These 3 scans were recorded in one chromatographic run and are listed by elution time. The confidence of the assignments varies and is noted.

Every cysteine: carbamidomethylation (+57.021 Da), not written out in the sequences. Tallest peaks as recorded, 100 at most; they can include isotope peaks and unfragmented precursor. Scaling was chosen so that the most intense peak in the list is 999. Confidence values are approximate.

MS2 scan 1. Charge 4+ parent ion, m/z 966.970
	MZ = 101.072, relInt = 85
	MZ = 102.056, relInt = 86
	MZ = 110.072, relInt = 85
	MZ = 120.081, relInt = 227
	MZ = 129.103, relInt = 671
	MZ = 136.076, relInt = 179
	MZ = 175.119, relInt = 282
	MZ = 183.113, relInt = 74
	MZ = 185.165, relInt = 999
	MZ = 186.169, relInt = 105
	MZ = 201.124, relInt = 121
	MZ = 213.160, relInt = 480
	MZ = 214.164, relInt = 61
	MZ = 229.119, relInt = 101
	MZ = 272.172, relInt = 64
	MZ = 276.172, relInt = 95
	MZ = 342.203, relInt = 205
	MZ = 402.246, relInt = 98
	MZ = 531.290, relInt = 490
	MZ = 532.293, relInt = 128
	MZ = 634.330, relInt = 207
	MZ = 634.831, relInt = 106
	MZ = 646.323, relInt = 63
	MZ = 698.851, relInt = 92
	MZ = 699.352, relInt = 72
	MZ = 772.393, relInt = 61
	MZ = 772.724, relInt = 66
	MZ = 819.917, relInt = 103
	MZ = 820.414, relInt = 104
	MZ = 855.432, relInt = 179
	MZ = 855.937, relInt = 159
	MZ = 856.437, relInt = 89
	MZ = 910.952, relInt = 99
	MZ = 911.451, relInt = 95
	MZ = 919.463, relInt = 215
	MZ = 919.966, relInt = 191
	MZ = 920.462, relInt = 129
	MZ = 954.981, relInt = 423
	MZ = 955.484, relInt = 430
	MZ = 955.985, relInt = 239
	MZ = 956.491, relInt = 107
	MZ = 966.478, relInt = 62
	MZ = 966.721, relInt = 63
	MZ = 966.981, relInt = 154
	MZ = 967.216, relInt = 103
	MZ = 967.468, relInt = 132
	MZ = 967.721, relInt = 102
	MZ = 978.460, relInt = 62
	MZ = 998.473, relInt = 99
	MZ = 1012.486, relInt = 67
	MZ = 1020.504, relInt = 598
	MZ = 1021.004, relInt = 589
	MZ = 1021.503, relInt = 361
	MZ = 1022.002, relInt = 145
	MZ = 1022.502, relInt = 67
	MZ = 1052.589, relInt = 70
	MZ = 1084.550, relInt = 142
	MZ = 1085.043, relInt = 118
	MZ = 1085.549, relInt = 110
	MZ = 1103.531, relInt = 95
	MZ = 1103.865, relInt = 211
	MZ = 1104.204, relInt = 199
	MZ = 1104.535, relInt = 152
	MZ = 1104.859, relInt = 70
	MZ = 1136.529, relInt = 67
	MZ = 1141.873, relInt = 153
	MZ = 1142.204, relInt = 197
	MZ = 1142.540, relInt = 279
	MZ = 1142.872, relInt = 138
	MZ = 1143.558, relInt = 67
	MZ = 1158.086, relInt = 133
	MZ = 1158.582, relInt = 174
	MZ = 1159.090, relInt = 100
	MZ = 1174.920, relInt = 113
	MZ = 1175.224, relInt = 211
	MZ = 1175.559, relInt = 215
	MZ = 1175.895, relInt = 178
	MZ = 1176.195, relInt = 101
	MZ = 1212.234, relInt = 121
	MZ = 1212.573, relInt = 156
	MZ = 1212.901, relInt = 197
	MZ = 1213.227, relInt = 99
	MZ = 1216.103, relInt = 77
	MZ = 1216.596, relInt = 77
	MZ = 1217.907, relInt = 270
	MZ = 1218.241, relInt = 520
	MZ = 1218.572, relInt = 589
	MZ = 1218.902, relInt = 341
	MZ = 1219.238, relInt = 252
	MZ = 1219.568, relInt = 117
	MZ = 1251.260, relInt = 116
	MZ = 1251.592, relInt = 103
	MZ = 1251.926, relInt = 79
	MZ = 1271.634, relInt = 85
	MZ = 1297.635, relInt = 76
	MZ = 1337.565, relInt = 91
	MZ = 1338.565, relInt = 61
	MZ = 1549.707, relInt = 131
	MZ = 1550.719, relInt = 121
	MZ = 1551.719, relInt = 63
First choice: LVEVDSSRQQEYDFKMAQALEELRSQHDEQVR isolated at M+1 - 90%
Modified residues: none; Protein's organism: Homo sapiens; Measured neutral mass: 3863.851 Da (M+1 peak)
Assignments:
175.119,y1
402.246,y3
531.290,y4
646.323,y5
998.473,y8
634.330,y10^2+
698.851,y11^2+
819.917,y13^2+
855.432,y14^2+
919.463,y15^2+
954.981,y16^2+
1020.504,y17^2+
1084.550,y18^2+
1158.086,y19^2+
772.393,y19^3+
1103.531,y27^3+
1141.873,y28^3+
1217.907,y30^3+
213.160,b2
342.203,b3
1271.634,b11
1549.707,b13
978.460,b16^2+
910.952,y15-17^2+
185.165,a2
966.721,precursor^4+
201.124,VE-28 internal
229.119,VE internal
276.172,FK internal
101.072,imm(Q)
102.056,imm(E)
110.072,imm(H)
120.081,imm(F)
136.076,imm(Y)
186.169,a2 isotope
214.164,b2 isotope
532.293,y4 isotope
634.831,y10^2+ isotope
699.352,y11^2+ isotope
772.724,y19^3+ isotope
820.414,y13^2+ isotope
855.937,y14^2+ isotope
856.437,y14^2+ 2nd isotope
911.451,y15-17^2+ isotope
919.966,y15^2+ isotope
920.462,y15^2+ 2nd isotope
955.484,y16^2+ isotope
955.985,y16^2+ 2nd isotope
956.491,y16^2+ 3rd isotope
1021.004,y17^2+ isotope
1021.503,y17^2+ 2nd isotope
1022.002,y17^2+ 3rd isotope
1085.043,y18^2+ isotope
1085.549,y18^2+ 2nd isotope
1103.865,y27^3+ isotope
1104.204,y27^3+ 2nd isotope
1104.535,y27^3+ 3rd isotope
1142.204,y28^3+ isotope
1142.540,y28^3+ 2nd isotope
1142.872,y28^3+ 3rd isotope
1158.582,y19^2+ isotope
1159.090,y19^2+ 2nd isotope
1218.241,y30^3+ isotope
1218.572,y30^3+ 2nd isotope
1218.902,y30^3+ 3rd isotope
1550.719,b13 isotope
1551.719,b13 2nd isotope

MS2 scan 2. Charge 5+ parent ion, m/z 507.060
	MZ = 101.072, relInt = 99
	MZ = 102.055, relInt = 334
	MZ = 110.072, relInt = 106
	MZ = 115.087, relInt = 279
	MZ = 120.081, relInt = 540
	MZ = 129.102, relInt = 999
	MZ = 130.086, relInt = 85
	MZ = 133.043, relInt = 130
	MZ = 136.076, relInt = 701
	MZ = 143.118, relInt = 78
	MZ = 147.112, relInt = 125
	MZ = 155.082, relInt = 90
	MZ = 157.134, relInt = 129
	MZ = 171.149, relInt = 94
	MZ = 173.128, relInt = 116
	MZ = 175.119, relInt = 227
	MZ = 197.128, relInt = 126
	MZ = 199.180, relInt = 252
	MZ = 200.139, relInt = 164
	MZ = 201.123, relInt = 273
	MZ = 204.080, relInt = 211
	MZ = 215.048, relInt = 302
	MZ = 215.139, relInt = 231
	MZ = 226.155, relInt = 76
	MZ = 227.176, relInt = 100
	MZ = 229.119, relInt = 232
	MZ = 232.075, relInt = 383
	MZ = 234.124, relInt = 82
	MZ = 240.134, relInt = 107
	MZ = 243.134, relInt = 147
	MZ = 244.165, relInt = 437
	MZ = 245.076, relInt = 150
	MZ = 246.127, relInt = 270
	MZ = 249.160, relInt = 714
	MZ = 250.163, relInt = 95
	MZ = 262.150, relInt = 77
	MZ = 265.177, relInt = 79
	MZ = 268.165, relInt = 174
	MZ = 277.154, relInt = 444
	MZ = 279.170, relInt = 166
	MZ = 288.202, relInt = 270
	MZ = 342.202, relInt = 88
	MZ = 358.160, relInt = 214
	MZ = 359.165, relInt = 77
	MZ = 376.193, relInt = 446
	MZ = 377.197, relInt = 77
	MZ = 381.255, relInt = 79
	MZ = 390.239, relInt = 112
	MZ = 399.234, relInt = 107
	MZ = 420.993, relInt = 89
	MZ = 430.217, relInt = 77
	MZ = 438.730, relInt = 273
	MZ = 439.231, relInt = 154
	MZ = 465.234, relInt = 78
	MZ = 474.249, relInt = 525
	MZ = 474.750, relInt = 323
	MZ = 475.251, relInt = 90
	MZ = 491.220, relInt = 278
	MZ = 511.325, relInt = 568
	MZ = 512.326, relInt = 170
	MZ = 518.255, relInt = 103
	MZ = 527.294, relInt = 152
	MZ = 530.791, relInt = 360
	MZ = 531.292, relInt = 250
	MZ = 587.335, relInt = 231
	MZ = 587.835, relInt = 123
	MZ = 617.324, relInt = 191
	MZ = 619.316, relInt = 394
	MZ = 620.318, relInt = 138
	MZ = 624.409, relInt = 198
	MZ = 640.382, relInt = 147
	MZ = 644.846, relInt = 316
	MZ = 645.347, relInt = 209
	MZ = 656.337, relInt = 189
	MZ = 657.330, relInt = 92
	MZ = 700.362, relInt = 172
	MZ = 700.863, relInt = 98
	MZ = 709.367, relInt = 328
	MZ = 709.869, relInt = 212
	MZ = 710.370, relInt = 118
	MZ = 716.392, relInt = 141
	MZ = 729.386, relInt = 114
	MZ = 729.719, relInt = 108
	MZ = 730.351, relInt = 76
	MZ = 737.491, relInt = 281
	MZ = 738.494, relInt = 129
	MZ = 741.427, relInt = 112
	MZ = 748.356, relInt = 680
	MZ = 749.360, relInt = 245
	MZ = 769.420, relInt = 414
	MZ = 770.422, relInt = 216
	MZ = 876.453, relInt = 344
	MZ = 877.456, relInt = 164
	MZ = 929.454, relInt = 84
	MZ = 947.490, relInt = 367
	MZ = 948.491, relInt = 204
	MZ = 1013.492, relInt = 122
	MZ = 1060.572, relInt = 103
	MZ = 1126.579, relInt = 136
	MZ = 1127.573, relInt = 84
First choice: ACLERIQ(+0.98)ELEDLLAKEKDNSR - 60% or ACLERIQELEDLLAKEKDNSR isolated at M+1 - 40%
Protein's organism: Homo sapiens; Measured neutral mass: 2530.264 Da
Assignments for the first candidate:
175.119,y1
262.150,y2
376.193,y3
491.220,y4
619.316,y5
748.356,y6
876.453,y7
438.730,y7^2+
947.490,y8
474.249,y8^2+
1060.572,y9
530.791,y9^2+
587.335,y10^2+
644.846,y11^2+
709.367,y12^2+
232.075,b2
730.351,y6-18
430.217,y7-17^2+
700.362,y12-18^2+
204.080,a2
342.202,DLL internal
358.160,LED internal
399.234,LER internal
102.055,imm(E)
133.043,imm(C(cam))
359.165,LED internal isotope
377.197,y3 isotope
439.231,y7^2+ isotope
474.750,y8^2+ isotope
475.251,y8^2+ 2nd isotope
531.292,y9^2+ isotope
587.835,y10^2+ isotope
620.318,y5 isotope
645.347,y11^2+ isotope
700.863,y12-18^2+ isotope
709.869,y12^2+ isotope
710.370,y12^2+ 2nd isotope
749.360,y6 isotope
877.456,y7 isotope
948.491,y8 isotope

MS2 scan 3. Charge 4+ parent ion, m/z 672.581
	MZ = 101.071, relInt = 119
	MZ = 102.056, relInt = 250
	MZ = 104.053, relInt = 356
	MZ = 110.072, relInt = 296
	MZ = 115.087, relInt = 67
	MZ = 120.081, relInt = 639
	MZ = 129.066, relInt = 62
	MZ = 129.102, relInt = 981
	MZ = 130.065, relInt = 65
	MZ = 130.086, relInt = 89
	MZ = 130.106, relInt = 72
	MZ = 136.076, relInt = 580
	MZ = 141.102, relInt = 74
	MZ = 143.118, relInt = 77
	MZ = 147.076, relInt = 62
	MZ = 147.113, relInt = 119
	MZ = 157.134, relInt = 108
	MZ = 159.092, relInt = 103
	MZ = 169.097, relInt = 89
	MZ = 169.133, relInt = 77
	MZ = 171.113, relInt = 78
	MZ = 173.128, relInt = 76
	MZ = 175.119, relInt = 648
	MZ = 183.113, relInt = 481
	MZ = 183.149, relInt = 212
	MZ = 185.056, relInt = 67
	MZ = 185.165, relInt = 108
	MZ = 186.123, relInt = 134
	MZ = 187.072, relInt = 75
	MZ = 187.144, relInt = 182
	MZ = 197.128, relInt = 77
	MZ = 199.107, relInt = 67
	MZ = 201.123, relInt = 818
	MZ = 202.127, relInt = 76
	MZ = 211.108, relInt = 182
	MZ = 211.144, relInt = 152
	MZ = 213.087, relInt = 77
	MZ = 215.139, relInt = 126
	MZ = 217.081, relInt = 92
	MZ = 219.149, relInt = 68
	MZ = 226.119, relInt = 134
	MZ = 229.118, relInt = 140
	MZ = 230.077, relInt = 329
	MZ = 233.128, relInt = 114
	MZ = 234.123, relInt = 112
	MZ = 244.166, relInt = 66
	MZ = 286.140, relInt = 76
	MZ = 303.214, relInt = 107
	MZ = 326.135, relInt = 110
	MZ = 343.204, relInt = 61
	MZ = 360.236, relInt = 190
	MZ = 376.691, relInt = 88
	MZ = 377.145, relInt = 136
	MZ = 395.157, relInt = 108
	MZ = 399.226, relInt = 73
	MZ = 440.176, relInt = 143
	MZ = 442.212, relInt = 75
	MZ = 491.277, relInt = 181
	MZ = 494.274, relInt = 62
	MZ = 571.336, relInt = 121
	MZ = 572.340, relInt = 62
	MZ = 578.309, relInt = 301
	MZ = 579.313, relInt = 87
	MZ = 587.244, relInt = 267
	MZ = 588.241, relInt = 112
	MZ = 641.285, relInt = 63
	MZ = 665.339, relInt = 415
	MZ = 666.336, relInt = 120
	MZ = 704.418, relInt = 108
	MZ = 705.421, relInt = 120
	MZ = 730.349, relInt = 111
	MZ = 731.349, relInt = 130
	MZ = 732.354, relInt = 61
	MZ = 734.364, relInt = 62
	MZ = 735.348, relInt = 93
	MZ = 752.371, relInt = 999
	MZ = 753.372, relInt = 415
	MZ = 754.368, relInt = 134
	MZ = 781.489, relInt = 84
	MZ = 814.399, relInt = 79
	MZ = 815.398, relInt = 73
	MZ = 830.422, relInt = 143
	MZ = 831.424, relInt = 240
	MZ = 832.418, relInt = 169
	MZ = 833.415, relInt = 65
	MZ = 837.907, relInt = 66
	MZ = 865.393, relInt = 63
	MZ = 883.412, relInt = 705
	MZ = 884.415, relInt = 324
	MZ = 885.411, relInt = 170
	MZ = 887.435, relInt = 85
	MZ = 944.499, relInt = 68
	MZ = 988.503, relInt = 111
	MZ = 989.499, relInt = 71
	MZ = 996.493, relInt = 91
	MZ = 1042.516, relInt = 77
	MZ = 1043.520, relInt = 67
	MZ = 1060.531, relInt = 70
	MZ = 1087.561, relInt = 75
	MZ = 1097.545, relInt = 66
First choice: EVDNFVDKLKSEGETIMSSSMGKR - 99%
Modified residues: none; Protein's organism: Homo sapiens; Measured neutral mass: 2686.295 Da
Assignments:
175.119,y1
303.214,y2
360.236,y3
491.277,y4
578.309,y5
665.339,y6
752.371,y7
376.691,y7^2+
883.412,y8
442.212,y8^2+
996.493,y9
1097.545,y10
814.399,y15^2+
229.118,b2
1060.531,b9
343.204,y3-17
734.364,y7-18
735.348,y7-17
865.393,y8-18
211.108,b2-18
326.135,b3-18
440.176,b4-18
587.244,b5-18
1042.516,b9-18
102.056,a1
201.123,a2
186.123,GK internal
187.072,EG internal
187.144,TI-28 internal
197.128,TI-18 internal
215.139,TI internal
217.081,SE internal
230.077,DN internal
377.145,DNF internal
104.053,imm(M)
120.081,imm(F)
202.127,a2 isotope
579.313,y5 isotope
666.336,y6 isotope
753.372,y7 isotope
884.415,y8 isotope
885.411,y8 2nd isotope
1043.520,b9-18 isotope

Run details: Derived from Homo sapiens. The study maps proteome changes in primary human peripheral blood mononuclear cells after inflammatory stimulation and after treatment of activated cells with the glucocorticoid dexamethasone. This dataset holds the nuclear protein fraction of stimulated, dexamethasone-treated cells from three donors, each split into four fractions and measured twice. Conditions of this sample: material: peripheral blood mononuclear cells; treatment: inflammatory stimulation plus dexamethasone; extract: nuclear proteins; method: Q Exactive LC-MS/MS. Protease: trypsin. Fragmentation used: HCD.